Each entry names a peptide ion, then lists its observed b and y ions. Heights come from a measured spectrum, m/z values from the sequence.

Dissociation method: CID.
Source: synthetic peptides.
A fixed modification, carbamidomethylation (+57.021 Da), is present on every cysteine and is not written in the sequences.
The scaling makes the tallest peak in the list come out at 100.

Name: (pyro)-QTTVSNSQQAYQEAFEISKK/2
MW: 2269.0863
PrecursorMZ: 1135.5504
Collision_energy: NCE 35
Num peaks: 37
362.240 15 y3
413.203 12 b4
475.324 22 y4
500.235 15 b5
604.366 30 y5
614.278 7 b6
621.822 6 y10++
657.340 6 y11++
701.310 28 b7
721.370 4 y12++
751.435 47 y6
785.399 9 y13++
822.472 53 y7
829.369 31 b8
885.936 20 y15++
929.453 83 y16++
951.515 57 y8
957.427 35 b9
978.987 17 y17++
1028.464 75 b10
1029.510 37 y18++
1062.498 51 b19++
1079.573 63 y9
1191.528 16 b11
1242.636 99 y10
1313.674 100 y11
1319.586 29 b12
1441.732 59 y12
1448.629 17 b13
1519.666 11 b14
1569.791 23 y13
1656.823 23 y14
1666.734 6 b15
1770.866 10 y15
1795.777 4 b16
1857.898 11 y16
1995.893 1 b18

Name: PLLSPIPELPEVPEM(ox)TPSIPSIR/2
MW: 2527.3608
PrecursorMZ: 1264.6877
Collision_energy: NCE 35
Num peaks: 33
411.260 6 b4
472.288 15 y4
508.313 5 b5
585.372 1 y5
621.397 19 b6
622.321 4 y11++
718.450 2 b7
769.457 14 y7
784.903 4 y14++
841.445 2 y15++
847.492 8 b8
870.504 6 y8
954.493 24 y17++
960.576 27 b9
1017.540 5 y9
1057.629 2 b10
1059.561 17 y19++
1103.077 14 y20++
1146.582 2 y10
1159.619 4 y21++
1186.672 7 b11
1216.161 2 y22++
1243.635 68 y11
1285.740 16 b12
1342.703 11 y12
1471.746 2 y13
1511.836 3 b14
1568.799 100 y14
1658.871 1 b15
1681.883 12 y15
1759.919 4 b16
1810.926 2 y16
1907.978 68 y17

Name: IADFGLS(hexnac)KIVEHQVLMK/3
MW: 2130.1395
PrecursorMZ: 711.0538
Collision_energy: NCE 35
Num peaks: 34
278.153 4 y2
300.155 12 b3
378.215 10 y6++
391.237 8 y3
442.737 2 y7++
447.224 3 b4
490.306 6 y4
492.271 7 y8++
504.245 4 b5
548.813 3 y9++
574.814 2 b9++
612.860 3 y10++
617.329 6 b6
618.364 13 y5
688.869 1 b11++
755.423 24 y6
757.916 17 y11++
814.458 34 y12++
821.428 5 b13++
842.969 23 y13++
870.962 5 b14++
884.466 29 y7
916.503 45 y14++
927.504 8 b15++
974.016 100 y15++
983.534 23 y8
993.024 10 b16++
1009.535 30 y16++
1035.536 1 b8
1096.618 6 y9
1148.620 3 b9
1224.713 3 y10
1247.688 2 b10
1376.731 2 b11

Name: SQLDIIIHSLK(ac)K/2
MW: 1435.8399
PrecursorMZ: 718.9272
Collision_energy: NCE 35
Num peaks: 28
216.098 17 b2
317.218 20 y2
329.182 9 b3
384.242 1 y6++
430.302 10 y3
440.784 3 y7++
444.209 34 b4
497.326 7 y8++
504.280 1 b9++
517.334 55 y4
554.840 15 y9++
557.293 31 b5
560.822 2 b10++
611.382 54 y10++
645.874 9 b11++
654.393 93 y5
670.377 26 b6
675.411 9 y11++
767.477 93 y6
783.461 21 b7
880.561 100 y7
920.520 41 b8
993.646 52 y8
1007.552 14 b9
1108.672 60 y9
1120.636 16 b10
1221.757 41 y10
1290.742 40 b11

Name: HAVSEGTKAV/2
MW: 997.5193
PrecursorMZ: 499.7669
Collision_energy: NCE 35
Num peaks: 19
189.123 9 y2
209.103 37 b2
291.138 2 b6++
308.172 13 b3
317.218 7 y3
341.661 1 b7++
395.204 2 b4
405.709 13 b8++
418.266 7 y4
441.227 100 b9++
475.287 13 y5
524.246 11 b5
581.268 5 b6
604.330 2 y6
682.315 43 b7
691.362 25 y7
790.430 55 y8
810.410 40 b8
861.468 19 y9

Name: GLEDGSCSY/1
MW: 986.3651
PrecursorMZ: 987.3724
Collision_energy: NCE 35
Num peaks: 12
300.155 2 b3
415.182 6 b4
429.144 43 y3
472.204 7 b5
516.176 12 y4
559.236 42 b6
573.197 28 y5
688.224 93 y6
719.266 71 b7
806.299 100 b8
817.267 98 y7
930.351 2 y8

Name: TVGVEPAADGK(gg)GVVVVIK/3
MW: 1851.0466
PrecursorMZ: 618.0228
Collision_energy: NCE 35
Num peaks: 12
201.123 3 b2
357.213 1 b4
486.256 1 b5
506.829 1 y9++
599.861 1 y11++
683.906 7 y13++
713.492 1 y7
747.402 1 b15++
748.428 6 y14++
797.962 1 y15++
826.473 100 y16++
840.410 1 b9

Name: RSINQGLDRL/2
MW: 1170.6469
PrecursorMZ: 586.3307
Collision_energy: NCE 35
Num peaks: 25
244.140 4 b2
287.171 3 y5++
288.203 65 y2
300.167 2 b5++
328.677 4 b6++
351.201 3 y6++
357.224 7 b3
385.219 9 b7++
403.230 6 y3
408.222 2 y7++
442.733 6 b8++
464.764 6 y8++
471.267 19 b4
508.280 7 y9++
516.314 6 y4
520.783 47 b9++
573.336 15 y5
599.326 13 b5
656.347 10 b6
701.394 7 y6
769.432 31 b7
815.437 9 y7
884.458 100 b8
928.521 6 y8
1015.553 15 y9

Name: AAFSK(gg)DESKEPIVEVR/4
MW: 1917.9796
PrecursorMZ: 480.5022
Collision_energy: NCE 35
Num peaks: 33
143.081 2 b2
175.119 2 y1
202.119 1 y3++
251.653 25 y4++
274.187 10 y2
290.150 1 b3
310.164 2 b5++
356.721 5 y6++
367.677 3 b6++
403.230 47 y3
432.198 4 b7++
434.230 2 y11+++
435.542 16 b11+++
473.237 1 b12+++
502.298 64 y4
506.260 13 b13+++
514.942 3 y12+++
528.806 10 y9++
539.762 2 b9++
543.953 9 y13+++
549.274 3 b14+++
582.297 3 b15+++
593.327 100 y10++
604.283 8 b10++
615.382 3 y5
616.655 5 y15+++
619.320 2 b5
650.841 5 y11++
652.810 34 b11++
709.352 58 b12++
712.435 2 y6
734.347 1 b6
758.886 3 b13++

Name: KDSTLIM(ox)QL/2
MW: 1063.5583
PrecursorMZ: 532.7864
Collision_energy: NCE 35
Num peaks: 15
244.129 4 b2
260.160 15 y2
331.161 3 b3
403.210 9 b7++
407.196 81 y3
432.209 7 b4
467.239 31 b8++
520.280 24 y4
545.293 28 b5
633.364 7 y5
658.377 100 b6
734.412 3 y6
805.412 40 b7
821.444 2 y7
933.471 12 b8

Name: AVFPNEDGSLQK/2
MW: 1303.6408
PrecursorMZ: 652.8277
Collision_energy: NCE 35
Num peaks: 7
318.181 6 b3
494.241 42 y9++
532.309 2 y5
567.775 100 y10++
890.421 1 y8
987.474 35 y9
1134.543 6 y10

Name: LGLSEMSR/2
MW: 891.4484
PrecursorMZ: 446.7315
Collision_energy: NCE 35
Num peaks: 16
171.113 11 b2
175.119 6 y1
261.621 1 y4++
262.151 9 y2
284.197 13 b3
361.679 27 y6++
371.229 11 b4
390.189 22 y7++
393.191 22 y3
500.271 6 b5
522.234 38 y4
609.266 100 y5
631.312 4 b6
718.344 5 b7
722.350 34 y6
779.372 38 y7